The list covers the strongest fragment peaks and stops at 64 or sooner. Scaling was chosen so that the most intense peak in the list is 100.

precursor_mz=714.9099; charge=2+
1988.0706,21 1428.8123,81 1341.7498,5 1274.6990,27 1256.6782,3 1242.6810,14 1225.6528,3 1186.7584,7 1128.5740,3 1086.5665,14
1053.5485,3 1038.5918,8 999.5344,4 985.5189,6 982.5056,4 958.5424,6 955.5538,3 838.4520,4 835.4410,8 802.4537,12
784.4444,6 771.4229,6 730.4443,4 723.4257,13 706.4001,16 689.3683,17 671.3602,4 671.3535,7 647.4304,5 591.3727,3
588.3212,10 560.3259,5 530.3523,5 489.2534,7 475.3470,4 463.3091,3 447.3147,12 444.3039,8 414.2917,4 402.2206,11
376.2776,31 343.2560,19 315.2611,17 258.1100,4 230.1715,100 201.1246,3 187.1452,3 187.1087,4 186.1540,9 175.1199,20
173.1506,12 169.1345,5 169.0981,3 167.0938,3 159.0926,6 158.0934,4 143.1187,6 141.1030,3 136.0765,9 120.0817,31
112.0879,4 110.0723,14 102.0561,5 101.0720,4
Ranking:
1) (tmt)-ITFDEFAK(tmt) (99%)
Calculated mass: 1427.8066 Da | Error: -1.0 ppm | Share of listed intensity explained: 53% | Bonds covered: 7 of 7 | From protein: Periplasmic nitrate reductase (napA, P39185) | Protein positions: 327-334 | Precursor neutral mass: 1427.805 Da | Specificity: one end was not made by the enzyme | Residues whose order the peaks leave open: none
Peak annotations: 376.2776 (y1) | 447.3147 (y2) | 723.4257 (y4) | 838.4520 (y5) | 985.5189 (y6) | 1086.5665 (y7) | 343.2560 (b1) | 444.3039 (b2) | 591.3727 (b3) | 706.4001 (b4) | 835.4410 (b5) | 982.5056 (b6) | 1053.5485 (b7) | 315.2611 (a1) | 1428.8123 (parent) | 102.0561 (imm(E)) | 120.0817 (imm(F)) | 230.1715 (cleaved tag)

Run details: Biological source: Cupriavidus necator H16. Experimental condition: strain: H16; material: cells. Enzyme used for proteolysis: trypsin. These spectra were measured on Q Exactive. Multiply charged fragments may be listed at their singly charged m/z, since the data were charge-deconvoluted.